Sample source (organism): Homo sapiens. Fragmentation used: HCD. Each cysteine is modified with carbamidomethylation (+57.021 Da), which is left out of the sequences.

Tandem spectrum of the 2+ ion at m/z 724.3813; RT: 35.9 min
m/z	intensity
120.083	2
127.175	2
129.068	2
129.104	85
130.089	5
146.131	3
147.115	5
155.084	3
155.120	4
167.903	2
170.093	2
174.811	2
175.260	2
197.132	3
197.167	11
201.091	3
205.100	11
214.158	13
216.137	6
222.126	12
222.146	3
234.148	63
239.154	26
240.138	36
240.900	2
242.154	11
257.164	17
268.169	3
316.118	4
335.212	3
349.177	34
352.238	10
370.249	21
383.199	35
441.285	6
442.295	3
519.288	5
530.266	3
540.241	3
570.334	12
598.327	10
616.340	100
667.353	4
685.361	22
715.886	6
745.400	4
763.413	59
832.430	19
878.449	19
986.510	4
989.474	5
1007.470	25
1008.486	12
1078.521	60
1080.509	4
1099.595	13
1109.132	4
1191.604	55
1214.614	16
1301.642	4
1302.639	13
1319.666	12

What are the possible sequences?
KQIAEDFPGIDSK [99%]

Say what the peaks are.
y1 = 147.115, y2 = 234.148, y3 = 349.177, y5 = 519.288, y6 = 616.340, y7 = 763.413, y8 = 878.449, y9 = 1007.470, y10 = 1078.521, y11 = 1191.604, y12 = 1319.666, b2 = 257.164, b3 = 370.249, b4 = 441.285, b5 = 570.334, b6 = 685.361, b7 = 832.430, b9 = 986.510, b10 = 1099.595, b11 = 1214.614, b12 = 1301.642, y1-H2O = 129.104, y1-NH3 = 130.089, y2-H2O = 216.137, y6-H2O = 598.327, y7-H2O = 745.400, y9-H2O = 989.474, y12-NH3 = 1302.639, b2-H2O = 239.154, b2-NH3 = 240.138, b3-H2O = 352.238, b6-H2O = 667.353, internal PG = 155.084, internal AE = 201.091, internal QI-CO = 214.158, internal QI = 242.154, internal PGI = 268.169, internal AED = 316.118, internal PGID = 383.199, Imm-F = 120.083

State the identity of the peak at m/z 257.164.
It is b2 at m/z 257.164: the first 2 residues (KQ), charge 1+.

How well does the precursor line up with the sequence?
The theoretical m/z is 724.3750, which gives an error of +8.7 ppm.

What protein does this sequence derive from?
Stromelysin-1 (MMP3, P08254), residues 424 to 436.